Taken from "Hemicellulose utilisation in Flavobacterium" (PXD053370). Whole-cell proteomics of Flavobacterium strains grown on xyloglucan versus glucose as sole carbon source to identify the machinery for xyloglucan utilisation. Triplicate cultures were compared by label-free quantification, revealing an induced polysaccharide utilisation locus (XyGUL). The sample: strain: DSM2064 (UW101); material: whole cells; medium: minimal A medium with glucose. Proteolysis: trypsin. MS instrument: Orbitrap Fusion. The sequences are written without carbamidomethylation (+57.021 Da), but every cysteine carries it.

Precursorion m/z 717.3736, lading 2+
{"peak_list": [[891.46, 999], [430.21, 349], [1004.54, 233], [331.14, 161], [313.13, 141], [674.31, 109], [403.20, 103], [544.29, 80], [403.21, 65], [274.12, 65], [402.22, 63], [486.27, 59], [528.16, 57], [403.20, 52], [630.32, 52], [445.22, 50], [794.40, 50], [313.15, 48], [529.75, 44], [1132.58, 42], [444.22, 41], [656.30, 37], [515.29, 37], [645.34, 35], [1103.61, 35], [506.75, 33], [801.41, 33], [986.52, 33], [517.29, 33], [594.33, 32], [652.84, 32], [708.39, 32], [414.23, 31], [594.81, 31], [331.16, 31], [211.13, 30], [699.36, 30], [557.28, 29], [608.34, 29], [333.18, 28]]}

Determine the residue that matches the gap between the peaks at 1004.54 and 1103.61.
The two peaks differ by 99.07; this matches valine (V), residue mass 99.07.

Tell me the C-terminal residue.
Lysine (K)

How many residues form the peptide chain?
The peptide has 13 residues.

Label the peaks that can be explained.
333.18 [y3] | 608.34 [y5] | 794.40 [y7] | 891.46 [y8] | 1004.54 [y9] | 1103.61 [y10] | 645.34 [y11++] | 331.14 [b3] | 430.21 [b4] | 986.52 [y9-H2O] | 313.13 [b3-H2O] | 402.22 [a4] | 274.12 [int(SW)] | 486.27 [int(SWVI)] | 674.31 [int(PADFKD)]

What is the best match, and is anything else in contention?
GSWVIPADFKDAK
Assignment confidence: 99%